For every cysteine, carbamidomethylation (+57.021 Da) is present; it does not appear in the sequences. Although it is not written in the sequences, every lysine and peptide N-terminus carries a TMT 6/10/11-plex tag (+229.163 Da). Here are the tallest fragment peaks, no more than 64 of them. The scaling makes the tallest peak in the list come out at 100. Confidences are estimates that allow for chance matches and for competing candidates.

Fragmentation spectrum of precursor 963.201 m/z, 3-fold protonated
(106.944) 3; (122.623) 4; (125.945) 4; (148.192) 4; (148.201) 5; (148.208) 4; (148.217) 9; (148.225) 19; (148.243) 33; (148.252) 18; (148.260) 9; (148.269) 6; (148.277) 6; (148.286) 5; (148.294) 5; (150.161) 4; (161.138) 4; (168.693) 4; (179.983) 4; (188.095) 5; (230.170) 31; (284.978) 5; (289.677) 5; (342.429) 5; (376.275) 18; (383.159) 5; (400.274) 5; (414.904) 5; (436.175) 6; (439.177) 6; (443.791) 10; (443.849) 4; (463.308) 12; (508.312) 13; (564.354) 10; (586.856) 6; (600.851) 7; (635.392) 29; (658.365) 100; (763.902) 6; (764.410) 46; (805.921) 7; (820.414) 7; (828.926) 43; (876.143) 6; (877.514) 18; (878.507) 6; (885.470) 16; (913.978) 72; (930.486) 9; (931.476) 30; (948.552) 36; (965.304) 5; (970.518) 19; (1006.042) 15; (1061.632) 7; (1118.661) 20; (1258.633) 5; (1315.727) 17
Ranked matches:
* AVKEEGQDPDELGIALEATSK (99%)
Chemical formula: C117[13C]12H214N27[15N]3O43; Calculated mass: 2886.5795 Da; Backbone bonds with an ion: 15 of 20; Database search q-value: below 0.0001; Taxon: Felis catus; Observed mass: 2886.581 Da
Matched peaks:
658.365: b8 2+
913.978: b13 2+
764.410: b10 2+
828.926: b11 2+
948.552: y7
230.170: tag ion
635.392: y4
1118.661: y9
970.518: b14 2+
376.275: y1
877.514: y6
1315.727: b8
885.470: b12 2+
1006.042: b15 2+
508.312: b5 2+
463.308: y2
443.791: b4 2+
564.354: y3
820.414: b11-NH3 2+
600.851: b7 2+
1061.632: y8
400.274: b2

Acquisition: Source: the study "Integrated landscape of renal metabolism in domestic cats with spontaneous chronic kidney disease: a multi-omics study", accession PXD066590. organism=Felis catus. The sample: material: kidney cortex. The proteins were cleaved with trypsin. Data were collected on Orbitrap Fusion Lumos.